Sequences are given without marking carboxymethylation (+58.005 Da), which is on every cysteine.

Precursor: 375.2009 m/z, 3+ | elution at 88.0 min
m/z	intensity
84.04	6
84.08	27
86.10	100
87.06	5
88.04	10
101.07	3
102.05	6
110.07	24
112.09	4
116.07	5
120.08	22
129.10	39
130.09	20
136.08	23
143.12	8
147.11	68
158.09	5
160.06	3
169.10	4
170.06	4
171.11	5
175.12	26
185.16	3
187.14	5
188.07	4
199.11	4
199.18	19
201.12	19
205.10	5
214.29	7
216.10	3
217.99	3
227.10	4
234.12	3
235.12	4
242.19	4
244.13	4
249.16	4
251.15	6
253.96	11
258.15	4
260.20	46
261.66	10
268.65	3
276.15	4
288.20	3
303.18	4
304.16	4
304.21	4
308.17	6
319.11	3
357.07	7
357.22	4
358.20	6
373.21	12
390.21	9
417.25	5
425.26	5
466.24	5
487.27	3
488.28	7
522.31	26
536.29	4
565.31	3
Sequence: GLHLTDPSQR - leaning, 80%
Fragment annotation:
86.10,immonium L/I
175.12,y1
522.31,b5
110.07,immonium H
261.66,b5 2+
88.04,immonium D
390.21,y3
143.12,a2
308.17,b3
84.04,immonium Q-NH3
158.09,y1-NH3
466.24,b9-H2O 2+
171.11,b2
244.13,y4 2+
303.18,y2
112.09,immonium R-NH3
101.07,immonium Q

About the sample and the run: The study's record names Callithrix jacchus and Mus musculus. The study tracks how the protein composition of the postsynaptic density changes during brain development in mice (2 to 12 weeks) and common marmosets (0 to 24 months) using label-free proteomics of purified postsynaptic density fractions. This dataset holds a single marmoset brain run, so it supports no within-dataset comparison. Experimental condition: health: normal; time: adult; extract: postsynaptic density fraction. Protein digestion was performed with trypsin. How were the spectra acquired? On Q Exactive HF-X, using HCD.